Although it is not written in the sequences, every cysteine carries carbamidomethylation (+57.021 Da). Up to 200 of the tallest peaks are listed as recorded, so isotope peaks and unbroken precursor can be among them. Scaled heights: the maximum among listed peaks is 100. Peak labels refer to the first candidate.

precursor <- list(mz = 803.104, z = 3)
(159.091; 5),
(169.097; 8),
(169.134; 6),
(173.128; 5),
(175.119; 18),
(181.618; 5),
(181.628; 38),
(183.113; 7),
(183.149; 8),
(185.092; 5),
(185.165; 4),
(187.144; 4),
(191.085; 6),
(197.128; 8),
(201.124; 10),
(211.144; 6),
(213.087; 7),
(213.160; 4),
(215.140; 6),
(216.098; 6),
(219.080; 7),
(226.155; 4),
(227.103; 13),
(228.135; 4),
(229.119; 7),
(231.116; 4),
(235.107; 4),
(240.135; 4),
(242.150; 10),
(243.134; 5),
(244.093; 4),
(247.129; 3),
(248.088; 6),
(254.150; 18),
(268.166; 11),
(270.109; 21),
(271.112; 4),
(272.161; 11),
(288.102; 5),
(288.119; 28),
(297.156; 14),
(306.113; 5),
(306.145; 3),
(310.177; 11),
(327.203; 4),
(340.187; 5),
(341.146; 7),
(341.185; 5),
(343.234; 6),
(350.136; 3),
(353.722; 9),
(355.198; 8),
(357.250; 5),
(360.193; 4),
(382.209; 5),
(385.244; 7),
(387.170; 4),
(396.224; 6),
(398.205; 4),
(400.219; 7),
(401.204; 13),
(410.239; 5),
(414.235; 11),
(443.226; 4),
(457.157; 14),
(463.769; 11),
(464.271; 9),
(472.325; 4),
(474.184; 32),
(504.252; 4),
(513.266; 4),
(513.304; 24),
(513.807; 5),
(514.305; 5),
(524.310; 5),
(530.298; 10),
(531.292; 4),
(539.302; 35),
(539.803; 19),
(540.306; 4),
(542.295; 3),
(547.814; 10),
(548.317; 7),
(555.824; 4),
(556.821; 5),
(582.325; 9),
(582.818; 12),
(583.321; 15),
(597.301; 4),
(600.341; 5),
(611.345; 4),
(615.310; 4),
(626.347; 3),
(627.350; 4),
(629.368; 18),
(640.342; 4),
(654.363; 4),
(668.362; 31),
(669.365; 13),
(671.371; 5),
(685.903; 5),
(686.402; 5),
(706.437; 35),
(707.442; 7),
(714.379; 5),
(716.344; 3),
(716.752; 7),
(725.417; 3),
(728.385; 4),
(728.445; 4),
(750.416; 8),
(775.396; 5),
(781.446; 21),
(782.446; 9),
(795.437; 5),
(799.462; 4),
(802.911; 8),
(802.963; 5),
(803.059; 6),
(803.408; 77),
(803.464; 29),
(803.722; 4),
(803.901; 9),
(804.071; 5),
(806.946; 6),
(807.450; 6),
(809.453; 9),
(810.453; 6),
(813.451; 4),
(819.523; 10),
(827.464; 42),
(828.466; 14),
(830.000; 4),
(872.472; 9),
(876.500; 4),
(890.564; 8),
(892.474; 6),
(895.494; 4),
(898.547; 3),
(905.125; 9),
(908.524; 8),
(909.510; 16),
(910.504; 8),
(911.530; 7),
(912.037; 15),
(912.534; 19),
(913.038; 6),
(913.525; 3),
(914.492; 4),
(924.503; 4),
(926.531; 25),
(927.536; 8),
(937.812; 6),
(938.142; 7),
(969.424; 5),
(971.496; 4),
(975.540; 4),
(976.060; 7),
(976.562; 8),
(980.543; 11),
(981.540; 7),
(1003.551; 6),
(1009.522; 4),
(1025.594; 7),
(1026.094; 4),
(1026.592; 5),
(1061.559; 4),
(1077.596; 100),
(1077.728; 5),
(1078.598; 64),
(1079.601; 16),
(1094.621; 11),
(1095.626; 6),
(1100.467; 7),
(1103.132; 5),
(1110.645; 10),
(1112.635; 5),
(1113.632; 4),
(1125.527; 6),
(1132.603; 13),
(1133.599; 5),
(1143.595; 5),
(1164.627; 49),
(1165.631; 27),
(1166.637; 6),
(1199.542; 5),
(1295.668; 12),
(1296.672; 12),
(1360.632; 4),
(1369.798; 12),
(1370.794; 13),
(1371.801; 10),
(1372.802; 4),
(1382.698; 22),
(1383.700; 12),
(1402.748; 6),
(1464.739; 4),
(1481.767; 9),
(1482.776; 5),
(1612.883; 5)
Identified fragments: y2 +YK (310.177); y4 +TI (524.310); y5 +S (611.345); y6 +G (668.362); y7 +L (781.446); y8 +Q (909.510); y9 +A (980.543); y10 +P (1077.596); y10^2+ (539.302); y11 +S (1164.627); y11^2+ (582.818); y12 +M (1295.668); y13 +S (1382.698); y14 +V (1481.767); b2 +IS (201.124); b3 +A (272.161); b4 +L (385.244); b5 +Q (513.304); b6 +S (600.341); b7 +A (671.371); b9 +GV (827.464); b10 +V (926.531); b11 +V (1025.594); b12 +S (1112.635); y8-17 (892.474); y10-18^2+ (530.298); y14-17 (1464.739); b2-18 (183.113); b3-18 (254.150); b6-18 (582.325); b9-18 (809.453); b10-18 (908.524); b12-18 (1094.621); a2 (173.128); a4 (357.250); int(PA) (169.097); int(SP) (185.092); int(TI-28) (187.144); int(SM-28) (191.085); int(TI-18) (197.128); int(TI) (215.140); int(QS) (216.098); int(SM) (219.080); int(AGV) (228.135); int(LQ) (242.150); int(SMS-18) (288.102); int(PAQ) (297.156); int(SMS) (306.113); int(AGVV) (327.203); int(MSPA) (387.170); int(SALQ) (400.219); int(PAQL) (410.239); b5 isotope (514.305); y10^2+ isotope (539.803); y10^2+ 2nd isotope (540.306); y11^2+ isotope (583.321); y6 isotope (669.365); y7 isotope (782.446); b9-18 isotope (810.453); b9 isotope (828.466); b10 isotope (927.536); y9 isotope (981.540); b11 isotope (1026.592); y10 isotope (1078.598); y10 2nd isotope (1079.601); b12-18 isotope (1095.626); b12 isotope (1113.632); y11 isotope (1165.631); y11 2nd isotope (1166.637); y12 isotope (1296.672); y13 isotope (1383.700); y14 isotope (1482.776)
Shortlist:
1. ISALQSAGVVVSMSPAQLGSTIYK (confidence 0.99)
PTMs: none; Calculated mass: 2406.2828 Da; Intensity explained: 48%; Bonds covered: 19 of 23; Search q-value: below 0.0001; Species: Cricetulus griseus; Residues the ladder does not order: I1-S2, G8-V9, T21-I22, Y23-K24

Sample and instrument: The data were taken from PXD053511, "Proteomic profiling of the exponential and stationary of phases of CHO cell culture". The sample under study is from Cricetulus griseus. Conditions of this sample: strain: CHO-K1GS (non-antibody producing); material: cell pellet; medium: CD FortiCHO with 4 mM L-glutamine; treatment: cycloheximide before harvest; dose: 100 µg/ml for 5 min; time: 96 h (exponential phase). The protease used was trypsin. The measurements used Orbitrap Eclipse as the mass spectrometer and HCD for fragmentation.